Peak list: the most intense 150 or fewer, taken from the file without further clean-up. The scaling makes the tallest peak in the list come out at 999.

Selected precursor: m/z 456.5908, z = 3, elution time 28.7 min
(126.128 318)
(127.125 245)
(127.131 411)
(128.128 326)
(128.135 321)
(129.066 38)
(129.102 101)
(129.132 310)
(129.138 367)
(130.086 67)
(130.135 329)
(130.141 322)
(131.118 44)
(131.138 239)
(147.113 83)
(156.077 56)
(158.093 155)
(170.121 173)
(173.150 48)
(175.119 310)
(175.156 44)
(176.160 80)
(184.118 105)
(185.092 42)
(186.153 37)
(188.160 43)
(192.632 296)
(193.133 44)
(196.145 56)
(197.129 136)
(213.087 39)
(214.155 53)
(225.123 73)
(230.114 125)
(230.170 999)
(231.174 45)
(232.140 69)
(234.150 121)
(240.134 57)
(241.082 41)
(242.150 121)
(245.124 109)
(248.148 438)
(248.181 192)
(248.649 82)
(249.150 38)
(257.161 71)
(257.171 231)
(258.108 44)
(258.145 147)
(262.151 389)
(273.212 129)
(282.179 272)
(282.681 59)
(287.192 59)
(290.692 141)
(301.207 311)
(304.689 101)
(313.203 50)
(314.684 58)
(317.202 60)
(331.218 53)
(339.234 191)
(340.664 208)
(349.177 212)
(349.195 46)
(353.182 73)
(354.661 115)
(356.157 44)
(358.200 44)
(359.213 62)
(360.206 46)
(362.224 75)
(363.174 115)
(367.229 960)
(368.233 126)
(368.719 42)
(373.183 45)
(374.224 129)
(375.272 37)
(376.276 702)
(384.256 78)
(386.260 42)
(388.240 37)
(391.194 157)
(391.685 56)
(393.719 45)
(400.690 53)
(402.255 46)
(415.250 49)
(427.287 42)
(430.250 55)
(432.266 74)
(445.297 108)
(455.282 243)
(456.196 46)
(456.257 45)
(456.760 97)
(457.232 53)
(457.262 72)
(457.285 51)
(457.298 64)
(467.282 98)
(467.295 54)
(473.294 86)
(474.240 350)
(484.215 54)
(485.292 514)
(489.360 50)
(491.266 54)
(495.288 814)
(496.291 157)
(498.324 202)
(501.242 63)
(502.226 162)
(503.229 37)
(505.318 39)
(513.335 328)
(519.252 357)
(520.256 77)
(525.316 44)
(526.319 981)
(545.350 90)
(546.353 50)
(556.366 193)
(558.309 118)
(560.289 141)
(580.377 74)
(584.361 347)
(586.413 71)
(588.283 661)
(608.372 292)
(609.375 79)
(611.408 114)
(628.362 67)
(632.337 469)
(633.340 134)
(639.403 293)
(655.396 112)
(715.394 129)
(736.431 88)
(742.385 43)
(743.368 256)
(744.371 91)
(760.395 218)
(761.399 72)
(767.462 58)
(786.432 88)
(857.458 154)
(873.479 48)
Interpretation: [+229.1629]-HQLQLQESR (high)
PTMs: a TMT 6/10/11-plex tag on the N-terminus; Formula: C55[13C]4H99N18[15N]O18; Monoisotopic mass: 1366.7520 Da; Error: -1.0 ppm; Intensity explained: 47%; Bonds covered: 8 of 8; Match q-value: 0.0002; Protein: Protein lava lamp (lva, Q8MSS1); Protein positions: 2014-2022; Measured neutral mass: 1366.751 Da; Residues whose order the peaks leave open: none
Assignments:
230.170  tag ion
367.229  b1
495.288  b2
632.337  y5
248.148  b2^2
127.131  reporter
262.151  y2
129.138  reporter
519.252  y4
130.135  reporter
128.128  reporter
130.141  reporter
128.135  reporter
126.128  reporter
129.132  reporter
175.119  y1
608.372  b3
743.368  y6-17
127.125  reporter
131.138  reporter
760.395  y6
339.234  a1
502.226  y4-17
391.194  y3
496.291  b2 isotope
158.093  y1-17
633.340  y5 isotope
368.233  b1 isotope
245.124  y2-17
184.118  b1^2
304.689  b3^2
744.371  y6-17 isotope
736.431  b4
248.649  b2^2 isotope
609.375  b3 isotope
520.256  y4 isotope
580.377  a3
761.399  y6 isotope
501.242  y4-18
467.295  a2
873.479  y7
360.206  b4-17^2
231.174  tag ion isotope
373.183  y3-18
742.385  y6-18
368.719  b4^2
249.150  b2^2 2nd isotope
503.229  y4-17 isotope

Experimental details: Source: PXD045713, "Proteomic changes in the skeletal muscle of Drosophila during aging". The sample derives from Drosophila melanogaster. Recorded for this sample: run type: fraction series; strain: w1118; material: thorax (skeletal muscle), male; mixed conditions: age 1 week and 8 weeks; fraction: 14. Protease used: trypsin. These are HCD spectra acquired on Orbitrap Fusion.